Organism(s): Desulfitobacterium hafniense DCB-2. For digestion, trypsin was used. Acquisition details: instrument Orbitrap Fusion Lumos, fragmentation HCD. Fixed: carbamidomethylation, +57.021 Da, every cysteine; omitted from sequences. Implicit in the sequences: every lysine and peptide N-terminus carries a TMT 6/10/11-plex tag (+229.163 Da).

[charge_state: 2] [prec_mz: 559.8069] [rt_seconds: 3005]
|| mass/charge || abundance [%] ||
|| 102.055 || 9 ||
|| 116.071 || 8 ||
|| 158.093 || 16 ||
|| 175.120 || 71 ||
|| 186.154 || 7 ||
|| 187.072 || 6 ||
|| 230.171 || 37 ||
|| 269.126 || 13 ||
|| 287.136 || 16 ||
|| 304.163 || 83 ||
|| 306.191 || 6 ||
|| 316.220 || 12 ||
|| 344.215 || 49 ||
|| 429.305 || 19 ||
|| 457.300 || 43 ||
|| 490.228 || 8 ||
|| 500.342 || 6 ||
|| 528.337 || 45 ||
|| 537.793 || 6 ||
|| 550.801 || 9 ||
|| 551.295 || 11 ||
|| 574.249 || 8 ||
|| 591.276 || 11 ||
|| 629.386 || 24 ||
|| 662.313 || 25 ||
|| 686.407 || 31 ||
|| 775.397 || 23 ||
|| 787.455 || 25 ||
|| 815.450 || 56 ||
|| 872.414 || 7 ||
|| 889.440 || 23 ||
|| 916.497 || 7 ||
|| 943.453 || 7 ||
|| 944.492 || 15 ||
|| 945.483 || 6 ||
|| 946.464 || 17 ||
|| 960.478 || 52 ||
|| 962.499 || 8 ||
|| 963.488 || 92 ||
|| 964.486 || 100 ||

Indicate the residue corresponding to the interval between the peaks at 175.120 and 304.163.
Difference 129.043, in line with glutamate (E) (residue mass 129.043).

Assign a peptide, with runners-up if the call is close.
1. NLATGEER (prob. 99%)

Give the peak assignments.
304.163 y2 | 175.120 y1 | 815.450 b6 | 344.215 b1 | 528.337 b3 | 457.300 b2 | 230.171 whole tag | 686.407 b5 | 787.455 a6 | 662.313 y6 | 629.386 b4 | 775.397 y7 | 429.305 a2 | 158.093 y1-NH3 | 287.136 y2-NH3 | 944.492 b7 | 316.220 a1 | 551.295 precursor-NH3(2+) | 591.276 y5 | 550.801 precursor-H2O(2+) | 102.055 imm. E | 490.228 y4 | 574.249 y5-NH3 | 916.497 a7 | 187.072 internal-GE | 500.342 a3

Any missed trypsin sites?
No, none.

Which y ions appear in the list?
y1, y2, y4, y5, y6 and y7.

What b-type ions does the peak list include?
b1, b2, b3, b4, b5, b6 and b7.